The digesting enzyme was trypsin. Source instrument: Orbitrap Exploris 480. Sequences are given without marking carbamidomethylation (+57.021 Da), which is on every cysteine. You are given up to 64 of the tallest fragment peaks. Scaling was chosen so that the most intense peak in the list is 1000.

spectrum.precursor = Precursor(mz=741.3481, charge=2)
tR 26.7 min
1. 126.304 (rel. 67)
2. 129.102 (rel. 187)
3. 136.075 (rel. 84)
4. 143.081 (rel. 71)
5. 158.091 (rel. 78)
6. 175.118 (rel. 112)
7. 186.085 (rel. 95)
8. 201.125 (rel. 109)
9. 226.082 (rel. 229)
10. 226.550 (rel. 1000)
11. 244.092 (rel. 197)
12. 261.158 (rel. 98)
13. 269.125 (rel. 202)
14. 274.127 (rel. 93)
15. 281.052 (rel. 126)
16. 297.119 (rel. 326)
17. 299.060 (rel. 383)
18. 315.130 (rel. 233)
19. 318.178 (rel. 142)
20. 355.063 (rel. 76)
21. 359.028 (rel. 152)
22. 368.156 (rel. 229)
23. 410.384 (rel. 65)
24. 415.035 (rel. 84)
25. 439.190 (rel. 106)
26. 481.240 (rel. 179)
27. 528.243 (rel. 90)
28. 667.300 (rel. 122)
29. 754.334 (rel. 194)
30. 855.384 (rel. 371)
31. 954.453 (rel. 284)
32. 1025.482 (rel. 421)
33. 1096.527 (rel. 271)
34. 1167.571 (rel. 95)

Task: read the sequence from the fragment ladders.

The precursor sits at m/z 741.3481 with charge 2+, so the neutral mass is 1480.682 Da.

Stepping through the y ions from the C-terminus, beginning from water plus a proton (19.018):
y2 261.158: +242.140 = a gap that may be E + L/I, or K + N (this step gives no order)
y3 318.178: +57.020 = G
y4 481.240: +163.062 = Y
y(n) 667.300: +186.060 = a gap that may be W, or A + D, or E + G (this step gives no order)
y(n) 754.334: +87.034 = S
y(n) 855.384: +101.050 = T
y(n) 954.453: +99.069 = V
y(n) 1025.482: +71.029 = A
y(n) 1096.527: +71.045 = A
y(n) 1167.571: +71.044 = A
Remaining mass between the last y ion and MH+: 314.12 = a gap that may be Q + W (this step gives no order)

The b-ion series, read from the N-terminus, with a start of 1.007 (one proton):
b2 244.092: +243.085 = a gap that may be D + Q, or E + N, or G + W (this step gives no order)
b3 315.130: +71.038 = A
b(n) 528.243: +213.113 = a gap that may be G + R, or N + V (this step gives no order)

Reading, N- to C-terminus: [243.085 Da]AAAAVTS[186.060 Da]YG[242.140 Da] (unresolved stretches are given as masses).

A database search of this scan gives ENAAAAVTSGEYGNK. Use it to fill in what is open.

The gap of 243.085 is EN, calculated 243.086.
The gap of 186.060 is GE, calculated 186.064.
The gap of 242.140 is NK, calculated 242.138.
Calculated mass 1480.679 Da; observed 1480.682 Da.

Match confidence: very strong, 99%
Annotation: y2 at 261.158, y3 at 318.178, y4 at 481.240, y6 at 667.300, y7 at 754.334, y8 at 855.384, y9 at 954.453, y10 at 1025.482, y11 at 1096.527, y12 at 1167.571, b2 at 244.092, b3 at 315.130, b6 at 528.243, y1-H2O at 129.102, b2-H2O at 226.082, b3-H2O at 297.119, b4-H2O at 368.156, b5-H2O at 439.190, internal AA at 143.081, internal VT at 201.125, imm. Y at 136.075